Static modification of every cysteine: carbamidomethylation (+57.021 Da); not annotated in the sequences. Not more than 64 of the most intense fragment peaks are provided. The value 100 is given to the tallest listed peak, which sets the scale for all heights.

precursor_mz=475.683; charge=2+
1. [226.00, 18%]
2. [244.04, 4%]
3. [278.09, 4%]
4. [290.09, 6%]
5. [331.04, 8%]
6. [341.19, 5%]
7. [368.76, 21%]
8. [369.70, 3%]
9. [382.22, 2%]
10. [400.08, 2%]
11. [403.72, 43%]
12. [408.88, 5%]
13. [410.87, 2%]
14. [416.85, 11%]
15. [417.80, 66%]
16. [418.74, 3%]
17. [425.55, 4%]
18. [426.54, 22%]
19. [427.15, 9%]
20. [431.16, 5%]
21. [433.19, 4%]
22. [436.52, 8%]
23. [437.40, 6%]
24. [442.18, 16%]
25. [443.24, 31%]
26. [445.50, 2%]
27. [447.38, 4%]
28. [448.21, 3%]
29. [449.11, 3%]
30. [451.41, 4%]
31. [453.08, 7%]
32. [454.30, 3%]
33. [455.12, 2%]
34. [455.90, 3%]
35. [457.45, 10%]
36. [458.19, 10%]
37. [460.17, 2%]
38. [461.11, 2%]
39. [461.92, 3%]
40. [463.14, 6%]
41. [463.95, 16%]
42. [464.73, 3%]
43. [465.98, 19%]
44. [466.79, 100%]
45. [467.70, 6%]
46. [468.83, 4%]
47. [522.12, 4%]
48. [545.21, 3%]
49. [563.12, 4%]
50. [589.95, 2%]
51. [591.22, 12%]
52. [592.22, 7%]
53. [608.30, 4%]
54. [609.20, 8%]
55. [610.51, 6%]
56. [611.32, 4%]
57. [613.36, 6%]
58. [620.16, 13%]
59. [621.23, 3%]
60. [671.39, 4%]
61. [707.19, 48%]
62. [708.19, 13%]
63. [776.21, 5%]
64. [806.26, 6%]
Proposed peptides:
1) GSVSS[+79.9663]YDR (confident)
Mods: phosphorylation on S5
Formula: C35H56N11O18P
Theoretical neutral mass: 949.3542 Da
Protein: Protein kinase C and casein kinase substrate in neurons protein 1 (Pacsin1, Q61644)
Position in protein: 342-349
Fragment matches:
- 226.00: b3-H2O
- 244.04: b3
- 290.09: y2
- 331.04: b4
- 400.08: b5-H3PO4
- 403.72: y6 2+
- 426.54: p-H3PO4 2+
- 453.08: y3
- 466.79: p-H2O 2+
- 522.12: y4-H3PO4
- 563.12: b6-H3PO4
- 609.20: y5-H3PO4
- 620.16: y4
- 621.23: y4 isotope
- 707.19: y5
- 776.21: b7
- 806.26: y6

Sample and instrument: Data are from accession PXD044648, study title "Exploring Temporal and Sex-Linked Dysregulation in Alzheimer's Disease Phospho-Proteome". The sample was taken from Mus musculus. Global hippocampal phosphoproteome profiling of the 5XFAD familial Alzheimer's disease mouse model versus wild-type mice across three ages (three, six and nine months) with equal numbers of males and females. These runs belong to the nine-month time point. Protease: trypsin. Acquisition: CID on LTQ Orbitrap Elite. Low-resolution MS/MS; allow 0.5 m/z on fragment masses.